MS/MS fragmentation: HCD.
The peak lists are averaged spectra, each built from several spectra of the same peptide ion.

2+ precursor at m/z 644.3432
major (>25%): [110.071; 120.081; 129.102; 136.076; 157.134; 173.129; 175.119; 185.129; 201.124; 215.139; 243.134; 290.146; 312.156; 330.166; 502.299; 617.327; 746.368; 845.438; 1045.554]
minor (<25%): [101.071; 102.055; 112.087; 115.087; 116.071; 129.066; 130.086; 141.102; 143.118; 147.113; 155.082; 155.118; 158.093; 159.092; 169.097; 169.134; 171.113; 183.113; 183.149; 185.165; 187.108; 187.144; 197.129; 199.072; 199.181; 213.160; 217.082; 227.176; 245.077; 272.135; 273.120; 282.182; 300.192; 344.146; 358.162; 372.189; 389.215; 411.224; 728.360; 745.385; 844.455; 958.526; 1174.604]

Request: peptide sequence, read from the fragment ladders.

A precursor at m/z 644.3432 with charge 2+ means a neutral mass of 1286.672 Da.

The y-ion series, read from the C-terminus, with a start of 19.018 (water plus a proton):
y1 175.119: +156.101 = R
y2 290.146: +115.027 = a mass that would fit D
y3 389.215: +99.069 = V
y4 502.299: +113.084 = L/I
y5 617.327: +115.028 = D
y6 746.368: +129.041 = E
y7 845.438: +99.070 = V
y8 958.526: +113.088 = L/I
y9 1045.554: +87.028 = S
y10 1174.604: +129.050 = E
Delta (MH+ - last y): 113.08 = L/I

b ions, from the N-terminus, starting at a proton (1.007):
b2 243.134: +242.127 = maybe E + L/I, or K + N; order not shown
b3 330.166: +87.032 = S

What the steps support is LESLVEDLV{115.027}R; they leave the rest open. Mass does not tell L from I, so L stands for either.

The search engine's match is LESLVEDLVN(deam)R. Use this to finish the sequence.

- N(deam): calculated 115.027, observed 115.027
Whole peptide: calculated 1286.672 Da, measured 1286.672.

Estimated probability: 99%
Assigned peaks: 102.06 = imm. E; 112.09 = imm. R-NH3; 158.09 = y1-NH3; 173.13 = internal SL-CO; 175.12 = y1; 183.11 = internal SL-H2O; 185.17 = internal LV-CO; 199.07 = internal ES-H2O; 201.12 = internal SL; 213.16 = internal LV; 215.14 = a2; 217.08 = internal ES; 243.13 = b2; 245.08 = internal ED; 272.14 = y2-H2O; 273.12 = y2-NH3; 282.18 = internal SLV-H2O; 290.15 = y2; 300.19 = internal SLV; 312.16 = b3-H2O; 330.17 = b3; 344.15 = internal VED; 358.16 = internal EDL; 372.19 = y3-NH3; 389.22 = y3; 502.30 = y4; 617.33 = y5; 728.36 = y6-H2O; 746.37 = y6; 845.44 = y7; 958.53 = y8; 1045.55 = y9; 1174.60 = y10